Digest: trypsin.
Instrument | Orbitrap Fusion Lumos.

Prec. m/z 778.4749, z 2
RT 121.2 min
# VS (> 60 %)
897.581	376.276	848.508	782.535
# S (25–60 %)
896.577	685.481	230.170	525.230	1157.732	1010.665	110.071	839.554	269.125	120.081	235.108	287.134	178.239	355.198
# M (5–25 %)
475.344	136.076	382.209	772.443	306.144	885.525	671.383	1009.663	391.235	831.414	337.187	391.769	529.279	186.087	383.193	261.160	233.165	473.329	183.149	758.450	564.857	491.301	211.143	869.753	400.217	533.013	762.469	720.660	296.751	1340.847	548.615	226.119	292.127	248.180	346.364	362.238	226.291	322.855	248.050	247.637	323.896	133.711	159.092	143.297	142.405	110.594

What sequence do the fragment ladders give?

The neutral mass is 1554.935 Da for the 2+ precursor at m/z 778.4749.

y series | from C-terminus | start H2O + H+ (19.018):
y1 376.276: +357.258 = K(+229.16)
y2 475.344: +99.068 = V
y4 685.481: +210.137 = a gap that may be L/I + P (this step gives no order)
y5 782.535: +97.054 = P
y6 839.554: +57.019 = G
y7 896.577: +57.023 = G
y8 1009.663: +113.086 = L/I
Interval from the last y ion to the full peptide (MH+): 546.28 = a gap (residues unknown)

Series: b; read from: N-terminus; start: a proton (1.007):
b2 186.087: +185.080 = a gap that may be A + N, or G + Q (this step gives no order)
b3 287.134: +101.047 = T
b4 400.217: +113.083 = L/I

From b 400.217, y 1009.663 and the neutral mass: 147.07 = F

Together the steps give [185.080]TLFLGGP[210.137]VK(+229.16), with each open stretch written as its mass. Any L could be I.

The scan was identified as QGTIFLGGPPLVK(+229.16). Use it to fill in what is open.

QG accounts for the 185.080 gap (calc. 185.080).
PL accounts for the 210.137 gap (calc. 210.137).
Whole peptide: calculated 1554.934 Da, measured 1554.935.

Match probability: 99%
Ion assignments: 376.276 [y_1] | 782.535 [y_5] | 896.577 [y_7] | 685.481 [y_4] | 230.170 [whole tag] | 839.554 [y_6] | 269.125 [b_3-18] | 120.081 [Imm-F] | 287.134 [b_3] | 475.344 [y_2] | 382.209 [b_4-18] | 1009.663 [y_8] | 529.279 [b_5-18] | 186.087 [b_2] | 383.193 [b_4-17] | 400.217 [b_4]